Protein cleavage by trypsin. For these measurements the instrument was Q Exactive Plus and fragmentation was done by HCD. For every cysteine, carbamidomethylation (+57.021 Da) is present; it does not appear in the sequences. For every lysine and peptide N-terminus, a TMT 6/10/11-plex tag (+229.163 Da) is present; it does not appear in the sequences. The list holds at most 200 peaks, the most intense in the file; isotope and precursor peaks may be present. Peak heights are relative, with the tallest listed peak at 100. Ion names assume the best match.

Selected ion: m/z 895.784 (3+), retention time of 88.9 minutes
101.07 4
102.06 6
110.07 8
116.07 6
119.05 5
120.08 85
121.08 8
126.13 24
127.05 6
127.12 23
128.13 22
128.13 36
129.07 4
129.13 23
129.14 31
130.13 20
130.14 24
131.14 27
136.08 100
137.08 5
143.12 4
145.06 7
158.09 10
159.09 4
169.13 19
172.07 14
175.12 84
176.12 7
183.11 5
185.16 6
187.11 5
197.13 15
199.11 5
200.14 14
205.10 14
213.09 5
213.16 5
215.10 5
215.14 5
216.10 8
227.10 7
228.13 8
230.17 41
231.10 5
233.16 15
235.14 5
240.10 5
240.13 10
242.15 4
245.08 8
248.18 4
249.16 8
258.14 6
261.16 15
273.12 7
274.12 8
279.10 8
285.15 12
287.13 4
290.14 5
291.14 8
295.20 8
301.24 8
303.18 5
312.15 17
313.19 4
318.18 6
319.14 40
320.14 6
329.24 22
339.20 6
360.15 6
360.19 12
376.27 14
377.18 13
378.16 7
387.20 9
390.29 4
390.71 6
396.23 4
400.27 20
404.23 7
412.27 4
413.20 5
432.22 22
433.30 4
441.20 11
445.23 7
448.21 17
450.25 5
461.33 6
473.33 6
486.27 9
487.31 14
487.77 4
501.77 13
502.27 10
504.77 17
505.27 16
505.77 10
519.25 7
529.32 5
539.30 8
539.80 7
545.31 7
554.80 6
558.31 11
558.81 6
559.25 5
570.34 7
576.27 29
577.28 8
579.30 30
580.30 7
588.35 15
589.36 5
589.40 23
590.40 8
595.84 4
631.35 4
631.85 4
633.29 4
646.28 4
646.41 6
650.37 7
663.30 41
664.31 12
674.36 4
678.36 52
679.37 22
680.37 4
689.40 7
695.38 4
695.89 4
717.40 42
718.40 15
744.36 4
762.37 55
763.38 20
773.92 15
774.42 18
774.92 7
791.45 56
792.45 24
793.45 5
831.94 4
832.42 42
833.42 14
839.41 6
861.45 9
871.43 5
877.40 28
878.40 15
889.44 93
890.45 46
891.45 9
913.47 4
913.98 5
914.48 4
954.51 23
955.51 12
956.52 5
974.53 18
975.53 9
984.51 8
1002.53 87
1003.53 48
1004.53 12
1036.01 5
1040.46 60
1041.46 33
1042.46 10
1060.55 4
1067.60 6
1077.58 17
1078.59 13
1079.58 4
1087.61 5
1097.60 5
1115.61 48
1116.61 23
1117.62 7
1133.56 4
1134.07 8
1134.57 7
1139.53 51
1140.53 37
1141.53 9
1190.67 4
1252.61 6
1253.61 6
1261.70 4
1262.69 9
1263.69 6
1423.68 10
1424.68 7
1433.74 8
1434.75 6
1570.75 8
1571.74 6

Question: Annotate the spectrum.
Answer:
101.07 → internal GA-CO
102.06 → E immonium
120.08 → F immonium
121.08 → F immonium isotope
126.13 → tag reporter
127.05 → internal SG-H2O
127.12 → tag reporter
128.13 → tag reporter
128.13 → tag reporter
129.07 → internal GA
129.13 → tag reporter
129.14 → tag reporter
130.13 → tag reporter
130.14 → tag reporter
131.14 → tag reporter
136.08 → Y immonium
137.08 → Y immonium isotope
145.06 → internal SG
158.09 → y1-NH3+
172.07 → internal GN
175.12 → y1+
176.12 → y1+ isotope
185.16 → internal IV-CO
187.11 → internal VS
200.14 → internal NI-CO
205.10 → internal FG
213.09 → internal TE-H2O
213.16 → internal IV
215.10 → internal DV
216.10 → y4-NH3++
228.13 → internal NI
230.17 → tag ion
231.10 → internal TE
233.16 → internal IF-CO
245.08 → internal EN[+0.9840]
261.16 → internal IF
273.12 → y2-NH3+
279.10 → internal YD
285.15 → internal GNI
287.13 → internal SGAA
290.14 → y2+
301.24 → a1+
318.18 → internal IFG
319.14 → internal FGN
320.14 → internal FGN isotope
329.24 → b1+
360.15 → y3-NH3+
377.18 → y3+
378.16 → internal VYD
400.27 → b2+
432.22 → internal IFGN
448.21 → y4+
487.31 → b3+
519.25 → y5+
559.25 → y6-NH3+
570.34 → b4-H2O+
576.27 → y6+
577.28 → y6+ isotope
588.35 → b4+
589.36 → b4+ isotope
646.28 → y7-NH3+
663.30 → y7+
664.31 → y7+ isotope
689.40 → a5+
717.40 → b5+
718.40 → b5+ isotope
744.36 → y8-H2O+
762.37 → y8+
763.38 → y8+ isotope
832.42 → b6+
833.42 → b6+ isotope
861.45 → a7+
871.43 → b7-H2O+
877.40 → y9+
878.40 → y9+ isotope
889.44 → b7+
890.45 → b7+ isotope
891.45 → b7+ 2nd isotope
974.53 → a8+
975.53 → a8+ isotope
1002.53 → b8+
1003.53 → b8+ isotope
1004.53 → b8+ 2nd isotope
1040.46 → y10+
1041.46 → y10+ isotope
1042.46 → y10+ 2nd isotope
1087.61 → a9+
1097.60 → b9-H2O+
1115.61 → b9+
1116.61 → b9+ isotope
1117.62 → b9+ 2nd isotope
1139.53 → y11+
1140.53 → y11+ isotope
1141.53 → y11+ 2nd isotope
1252.61 → y12+
1253.61 → y12+ isotope
1262.69 → b10+
1263.69 → b10+ isotope
1423.68 → y14+
1424.68 → y14+ isotope
1433.74 → b12+
1434.75 → b12+ isotope
1570.75 → y15+
1571.74 → y15+ isotope

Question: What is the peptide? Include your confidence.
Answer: {"VASTEN[+0.9840]GIIFGNIVYDVSGAASDR": "99%"}